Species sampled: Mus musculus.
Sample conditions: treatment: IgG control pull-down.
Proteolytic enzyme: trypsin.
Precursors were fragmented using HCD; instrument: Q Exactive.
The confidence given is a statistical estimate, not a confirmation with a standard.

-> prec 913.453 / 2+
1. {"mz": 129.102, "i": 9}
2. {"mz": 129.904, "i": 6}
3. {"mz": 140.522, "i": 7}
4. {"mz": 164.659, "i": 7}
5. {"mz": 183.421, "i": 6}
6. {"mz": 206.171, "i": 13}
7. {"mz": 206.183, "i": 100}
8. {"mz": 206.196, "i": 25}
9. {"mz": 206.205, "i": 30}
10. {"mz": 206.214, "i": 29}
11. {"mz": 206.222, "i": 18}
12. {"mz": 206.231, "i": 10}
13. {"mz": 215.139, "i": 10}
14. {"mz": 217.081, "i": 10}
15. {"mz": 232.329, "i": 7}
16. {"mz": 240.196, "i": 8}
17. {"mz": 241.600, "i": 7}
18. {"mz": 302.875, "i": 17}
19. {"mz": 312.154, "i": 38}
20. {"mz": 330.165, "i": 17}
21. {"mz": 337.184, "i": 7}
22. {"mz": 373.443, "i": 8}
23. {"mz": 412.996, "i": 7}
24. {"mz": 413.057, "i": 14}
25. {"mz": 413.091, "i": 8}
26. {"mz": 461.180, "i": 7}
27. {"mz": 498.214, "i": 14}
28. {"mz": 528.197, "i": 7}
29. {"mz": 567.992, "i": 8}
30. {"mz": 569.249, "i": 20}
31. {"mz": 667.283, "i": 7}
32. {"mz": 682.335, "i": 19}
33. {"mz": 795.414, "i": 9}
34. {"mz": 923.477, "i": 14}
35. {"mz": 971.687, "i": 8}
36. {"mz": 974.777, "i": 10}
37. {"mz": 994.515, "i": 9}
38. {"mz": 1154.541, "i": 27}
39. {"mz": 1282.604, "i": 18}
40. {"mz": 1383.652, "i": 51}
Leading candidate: DTLITQC[Carbamidomethyl]AQILAC[Carbamidomethyl]YR
Assignment confidence: confident, 99%
Formula: C77H128N22O25S2 | Calculated monoisotopic mass: 1824.8862 Da | Intensity explained: 39% | Bond coverage: 11 of 14 | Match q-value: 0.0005 | Source protein: SEC24 homolog C, COPII coat complex component (Sec24c, G3X972) | Species: Mus musculus | Residues whose order the peaks leave open: D1-T2, C13-R15
Fragment assignments: 1383.652 y11; 312.154 b3-H2O; 1154.541 y9; 569.249 y4; 682.335 y5; 1282.604 y10; 330.165 b3; 498.214 y3; 923.477 y7; 217.081 b2; 795.414 y6; 994.515 y8; 461.180 int(TQC[Carbamidomethyl]A)